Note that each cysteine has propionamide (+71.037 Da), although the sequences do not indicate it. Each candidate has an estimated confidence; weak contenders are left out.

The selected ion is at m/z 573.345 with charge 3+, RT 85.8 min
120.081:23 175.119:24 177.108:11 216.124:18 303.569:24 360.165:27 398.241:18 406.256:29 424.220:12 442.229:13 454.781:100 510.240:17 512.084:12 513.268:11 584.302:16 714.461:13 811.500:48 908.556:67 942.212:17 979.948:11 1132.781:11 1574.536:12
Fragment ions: y1 at 175.12, y7²⁺ at 406.26, b5-H2O at 424.22, b5 at 442.23, y8²⁺ at 454.78, y7 at 811.50, y8 at 908.56
Likeliest peptide: LDAAALAALPPLLDVVR
Assignment confidence: 90%
Modified residues: none; Calculated mass: 1717.0138 Da; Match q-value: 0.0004; Organism: Bos taurus; Measured neutral mass: 1717.013 Da; Stretches of unproven order: L1-A5, L6-L9, P11-V16

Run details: Material from Bos taurus was analysed. The protease here was trypsin. Spectrometer: Q Exactive HF.